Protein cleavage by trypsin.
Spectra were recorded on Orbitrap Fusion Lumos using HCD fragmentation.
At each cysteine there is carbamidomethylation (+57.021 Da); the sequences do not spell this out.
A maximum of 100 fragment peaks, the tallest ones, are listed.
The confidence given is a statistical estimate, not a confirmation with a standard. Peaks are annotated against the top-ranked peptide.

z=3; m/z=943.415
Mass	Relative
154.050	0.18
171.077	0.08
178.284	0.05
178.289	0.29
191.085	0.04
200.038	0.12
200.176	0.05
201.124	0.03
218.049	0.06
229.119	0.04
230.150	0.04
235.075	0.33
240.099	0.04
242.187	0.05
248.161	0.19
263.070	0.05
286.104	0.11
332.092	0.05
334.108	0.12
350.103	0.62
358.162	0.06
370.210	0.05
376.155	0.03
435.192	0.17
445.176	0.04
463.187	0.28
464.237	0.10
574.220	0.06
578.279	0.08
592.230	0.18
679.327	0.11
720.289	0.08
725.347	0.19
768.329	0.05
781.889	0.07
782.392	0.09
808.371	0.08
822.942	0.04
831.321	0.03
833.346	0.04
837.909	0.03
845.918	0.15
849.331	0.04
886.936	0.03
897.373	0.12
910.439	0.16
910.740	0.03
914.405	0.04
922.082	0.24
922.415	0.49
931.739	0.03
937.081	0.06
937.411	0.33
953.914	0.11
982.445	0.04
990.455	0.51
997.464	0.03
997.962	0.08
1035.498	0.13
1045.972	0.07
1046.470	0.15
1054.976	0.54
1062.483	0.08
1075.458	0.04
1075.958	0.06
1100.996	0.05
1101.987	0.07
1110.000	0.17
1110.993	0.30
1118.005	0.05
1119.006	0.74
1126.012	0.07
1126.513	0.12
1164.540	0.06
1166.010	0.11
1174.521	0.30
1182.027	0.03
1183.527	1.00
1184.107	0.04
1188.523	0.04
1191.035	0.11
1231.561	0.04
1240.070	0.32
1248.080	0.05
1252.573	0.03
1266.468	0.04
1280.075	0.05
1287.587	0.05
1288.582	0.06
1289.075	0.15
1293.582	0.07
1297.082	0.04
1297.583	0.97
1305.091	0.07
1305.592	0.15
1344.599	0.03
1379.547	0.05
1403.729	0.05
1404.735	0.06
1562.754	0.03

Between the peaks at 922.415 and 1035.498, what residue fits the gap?
The gap comes to 113.083. The residue that fits is leucine or isoleucine (L/I), residue mass 113.084.

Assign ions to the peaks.
171.077 = b2-CH4SO+ | 201.124 = int DL-CO | 229.119 = int DL | 230.150 = y2-H2O+ | 235.075 = b2+ | 248.161 = y2+ | 263.070 = int M(ox)D | 286.104 = b3-CH4SO+ | 332.092 = b3-H2O+ | 350.103 = b3+ | 358.162 = int DLE | 376.155 = int M(ox)DL | 435.192 = a4+ | 445.176 = b4-H2O+ | 463.187 = b4+ | 464.237 = y4+ | 574.220 = b5-H2O+ | 578.279 = y5+ | 592.230 = b5+ | 679.327 = y6+ | 720.289 = b6+ | 725.347 = y12++ | 768.329 = b12++ | 781.889 = y13++ | 782.392 = y13++ 13C | 808.371 = y7+ | 831.321 = b7-H2O+ | 845.918 = y14++ | 849.331 = b7+ | 897.373 = b14++ | 910.439 = y15++ | 914.405 = y22+++ | 922.082 = precursor-CH4SO+++ | 922.415 = y8+ | 937.411 = precursor-H2O+++ | 953.914 = b15++ | 990.455 = y16++ | 1035.498 = y9+ | 1045.972 = y17-H2O++ | 1046.470 = y17-NH3++ | 1054.976 = y17++ | 1075.458 = b17++ | 1075.958 = b17++ 13C | 1110.000 = y18-H2O++ | 1119.006 = y18++ | 1164.540 = y10+ | 1174.521 = y19-H2O++ | 1183.527 = y19++ | 1231.561 = y20-NH3++ | 1240.070 = y20++ | 1266.468 = b10+ | 1288.582 = y21-H2O++ | 1289.075 = y21-NH3++ | 1293.582 = y11+ | 1297.583 = y21++ | 1379.547 = b11+

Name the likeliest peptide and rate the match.
SM(ox)DLEQECEQLREELNETNSETK
Assignment confidence: confident